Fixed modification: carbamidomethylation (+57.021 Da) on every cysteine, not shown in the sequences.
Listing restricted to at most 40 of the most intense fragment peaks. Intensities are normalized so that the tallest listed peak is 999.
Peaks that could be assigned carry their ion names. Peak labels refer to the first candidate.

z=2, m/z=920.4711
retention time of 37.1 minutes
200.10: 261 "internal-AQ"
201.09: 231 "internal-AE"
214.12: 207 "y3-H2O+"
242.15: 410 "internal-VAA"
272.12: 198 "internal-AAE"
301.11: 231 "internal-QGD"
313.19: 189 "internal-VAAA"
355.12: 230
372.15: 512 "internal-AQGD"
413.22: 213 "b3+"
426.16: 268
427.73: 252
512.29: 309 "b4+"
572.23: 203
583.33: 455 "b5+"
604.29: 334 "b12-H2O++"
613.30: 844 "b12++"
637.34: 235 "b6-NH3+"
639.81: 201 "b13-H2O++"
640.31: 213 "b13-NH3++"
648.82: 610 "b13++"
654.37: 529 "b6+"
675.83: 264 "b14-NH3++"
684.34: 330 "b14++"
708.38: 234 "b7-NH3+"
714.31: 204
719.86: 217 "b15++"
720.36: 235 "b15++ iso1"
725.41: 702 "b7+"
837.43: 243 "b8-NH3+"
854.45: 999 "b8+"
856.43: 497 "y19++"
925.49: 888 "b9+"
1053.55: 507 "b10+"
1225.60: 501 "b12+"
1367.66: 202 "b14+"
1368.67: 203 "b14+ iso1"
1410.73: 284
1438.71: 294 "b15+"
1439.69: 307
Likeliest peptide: QRQVAAAEAQGDAAAVAAAA, 99%
Modified residues: none
Precursor mass error: +2.3 ppm
Matched intensity: 88%
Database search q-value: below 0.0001
Protein's organism: Leishmania mexicana
Stretches of unproven order: R2-Q3, G11-D12, V16-A20

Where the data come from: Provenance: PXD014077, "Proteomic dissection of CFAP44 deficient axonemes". Species sampled: Leishmania mexicana MHOM/GT/2001/U1103. Recorded for this sample: strain: MHOM/GT/2001/U1103 Cas9 T7; material: flagellar skeletons (axonemes) of promastigotes; genotype: parental (Cas9 T7); extract: detergent- and salt-insoluble flagellar skeleton fraction. The peptides come from proteins digested with trypsin. Recorded with HCD fragmentation (instrument: Q Exactive).